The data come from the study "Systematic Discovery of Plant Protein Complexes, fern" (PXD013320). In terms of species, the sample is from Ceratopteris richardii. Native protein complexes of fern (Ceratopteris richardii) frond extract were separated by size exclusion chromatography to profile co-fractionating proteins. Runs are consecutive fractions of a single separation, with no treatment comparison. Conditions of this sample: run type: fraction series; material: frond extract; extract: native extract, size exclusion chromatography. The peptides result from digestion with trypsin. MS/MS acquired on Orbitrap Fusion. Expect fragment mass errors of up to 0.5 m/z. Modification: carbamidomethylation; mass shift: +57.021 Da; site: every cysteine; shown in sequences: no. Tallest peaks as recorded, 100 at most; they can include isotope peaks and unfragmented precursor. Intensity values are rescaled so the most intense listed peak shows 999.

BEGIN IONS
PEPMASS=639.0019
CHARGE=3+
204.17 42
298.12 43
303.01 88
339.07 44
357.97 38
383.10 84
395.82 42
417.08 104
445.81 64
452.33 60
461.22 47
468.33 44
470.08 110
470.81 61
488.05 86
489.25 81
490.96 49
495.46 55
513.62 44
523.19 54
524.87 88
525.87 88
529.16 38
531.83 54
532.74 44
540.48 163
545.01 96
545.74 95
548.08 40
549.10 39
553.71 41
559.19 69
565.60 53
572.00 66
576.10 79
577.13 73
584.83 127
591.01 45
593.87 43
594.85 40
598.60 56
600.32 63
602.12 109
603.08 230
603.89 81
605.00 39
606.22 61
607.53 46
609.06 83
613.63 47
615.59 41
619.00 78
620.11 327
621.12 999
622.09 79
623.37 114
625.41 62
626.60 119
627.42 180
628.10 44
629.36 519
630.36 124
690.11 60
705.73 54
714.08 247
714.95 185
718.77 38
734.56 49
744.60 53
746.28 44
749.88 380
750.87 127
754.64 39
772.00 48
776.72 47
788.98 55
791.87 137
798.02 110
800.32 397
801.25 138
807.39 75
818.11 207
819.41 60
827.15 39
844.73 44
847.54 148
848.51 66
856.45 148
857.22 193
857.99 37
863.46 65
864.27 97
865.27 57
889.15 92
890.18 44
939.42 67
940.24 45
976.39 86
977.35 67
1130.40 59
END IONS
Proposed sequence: DSLTAPIQISAQNSWVGK - 99%
Elemental formula: C84H135N23O28 | Error: -0.4 ppm | Matched intensity: 27% | Bonds covered: 13 of 17 | Stretches of unproven order: D1-S2, P6-I7, S14-W15, G17-K18
Assigned peaks: 303.01 (y3+), 576.10 (y5+), 690.11 (y6+), 818.11 (y7+), 889.15 (y8+), 976.39 (y9+), 545.01 (y10++), 609.06 (y11++), 749.88 (y14++), 800.32 (y15++), 857.22 (y16++), 417.08 (b4+), 488.05 (b5+), 939.42 (b9+), 856.45 (b16++), 470.08 (b9++ or b5-H2O+), 714.08 (y13++ or b14++), 890.18 (y8+ iso1), 940.24 (b9+ iso1), 977.35 (y9+ iso1)